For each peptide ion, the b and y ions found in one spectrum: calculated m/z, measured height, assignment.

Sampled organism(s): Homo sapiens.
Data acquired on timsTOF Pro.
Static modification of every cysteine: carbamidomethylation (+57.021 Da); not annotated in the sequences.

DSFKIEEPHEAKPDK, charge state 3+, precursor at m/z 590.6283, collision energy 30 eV
m/z 350.135 (I=57) b3
m/z 359.193 (I=100) y3
m/z 412.717 (I=80) y7^2
m/z 461.243 (I=86) y8^2
m/z 478.230 (I=28) b4
m/z 487.287 (I=61) y4
m/z 525.764 (I=99) y9^2
m/z 542.259 (I=68) b9^2
m/z 558.325 (I=87) y5
m/z 590.286 (I=79) y10^2
m/z 591.314 (I=57) b5
m/z 606.780 (I=59) b10^2
m/z 646.828 (I=79) y11^2
m/z 687.367 (I=83) y6
m/z 706.346 (I=62) b12^2
m/z 710.875 (I=49) y12^2
m/z 720.356 (I=77) b6
m/z 784.409 (I=66) y13^2
m/z 812.386 (I=61) b14^2
m/z 824.426 (I=57) y7
m/z 849.399 (I=11) b7
m/z 921.479 (I=62) y8
m/z 1050.521 (I=36) y9
m/z 1083.510 (I=11) b9

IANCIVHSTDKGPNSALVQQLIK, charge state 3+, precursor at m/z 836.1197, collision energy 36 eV
m/z 260.197 (I=36) y2
m/z 373.281 (I=30) y3
m/z 459.202 (I=52) b4
m/z 556.264 (I=50) b10^2
m/z 572.286 (I=50) b5
m/z 605.861 (I=65) y11^2
m/z 620.311 (I=75) b11^2
m/z 629.398 (I=41) y5
m/z 634.372 (I=45) y12^2
m/z 648.822 (I=73) b12^2
m/z 671.354 (I=23) b6
m/z 698.420 (I=38) y13^2
m/z 728.466 (I=28) y6
m/z 755.933 (I=21) y14^2
m/z 808.413 (I=65) b7
m/z 841.551 (I=61) y7
m/z 849.973 (I=31) y16^2
m/z 889.946 (I=54) b17^2
m/z 895.445 (I=24) b8
m/z 918.502 (I=96) y17^2
m/z 939.481 (I=57) b18^2
m/z 968.037 (I=86) y18^2
m/z 996.493 (I=41) b9
m/z 999.620 (I=23) y9
m/z 1003.510 (I=100) b19^2
m/z 1067.539 (I=28) b20^2
m/z 1111.520 (I=24) b10
m/z 1124.081 (I=39) b21^2
m/z 1161.615 (I=61) y21^2
m/z 1180.623 (I=47) b22^2
m/z 1197.134 (I=49) y22^2
m/z 1239.615 (I=11) b11
m/z 1296.636 (I=37) b12

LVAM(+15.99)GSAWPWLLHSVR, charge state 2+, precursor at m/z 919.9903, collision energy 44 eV
m/z 284.197 (I=33) b3
m/z 361.219 (I=88) y3
m/z 431.232 (I=26) b4
m/z 488.254 (I=34) b5
m/z 498.278 (I=76) y4
m/z 575.286 (I=100) b6
m/z 611.362 (I=88) y5
m/z 646.323 (I=58) b7
m/z 724.446 (I=46) y6
m/z 832.402 (I=25) b8
m/z 910.526 (I=22) y7
m/z 929.455 (I=58) b9
m/z 1007.578 (I=93) y8
m/z 1193.658 (I=23) y9
m/z 1264.695 (I=21) y10
m/z 1341.702 (I=48) b12